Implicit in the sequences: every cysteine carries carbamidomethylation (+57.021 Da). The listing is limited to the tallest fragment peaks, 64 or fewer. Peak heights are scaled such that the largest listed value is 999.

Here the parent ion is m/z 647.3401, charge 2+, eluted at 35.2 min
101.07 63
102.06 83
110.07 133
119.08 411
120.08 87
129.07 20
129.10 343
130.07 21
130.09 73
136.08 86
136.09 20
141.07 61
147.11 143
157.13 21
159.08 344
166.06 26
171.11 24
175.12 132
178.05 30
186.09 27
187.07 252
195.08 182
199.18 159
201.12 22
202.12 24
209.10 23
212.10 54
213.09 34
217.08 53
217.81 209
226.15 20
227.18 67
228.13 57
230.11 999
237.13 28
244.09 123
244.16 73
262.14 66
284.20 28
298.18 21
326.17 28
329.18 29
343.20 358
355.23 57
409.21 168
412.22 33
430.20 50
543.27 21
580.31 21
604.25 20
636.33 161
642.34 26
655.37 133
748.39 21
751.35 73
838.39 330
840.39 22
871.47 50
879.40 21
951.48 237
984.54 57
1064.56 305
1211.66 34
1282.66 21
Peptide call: TQLISDGGIFDK
How sure: 99%
Mods: none | Monoisotopic mass: 1292.6612 Da | Precursor error: +3.4 ppm | Bonds covered: 8 of 11 | From protein: Polyunsaturated fatty acid lipoxygenase ALOX12 (ALOX12, P18054) | Order not fixed by the main ion series: T1-Q2, G7-I9
Matched peaks: 101.07 = imm. Q | 120.08 = imm. F | 129.10 = y1-H2O+ | 130.09 = y1-NH3+ | 147.11 = y1+ | 171.11 = int GI | 199.18 = int LI-CO | 201.12 = int IS | 202.12 = a2+ | 212.10 = b2-H2O+ | 213.09 = b2-NH3+ | 227.18 = int LI | 228.13 = int GGI | 230.11 = b2+ | 262.14 = y2+ | 326.17 = b3-NH3+ | 343.20 = b3+ | 355.23 = int QLI | 409.21 = y3+ | 636.33 = y6+ | 751.35 = y7+ | 838.39 = y8+ | 951.48 = y9+ | 1064.56 = y10+

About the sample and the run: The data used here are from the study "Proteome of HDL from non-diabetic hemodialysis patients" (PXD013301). This one is from Homo sapiens. Recorded for this sample: material: HDL from plasma; clinical group: healthy control (potential kidney donor). The digesting enzyme was trypsin. Spectra from Q Exactive.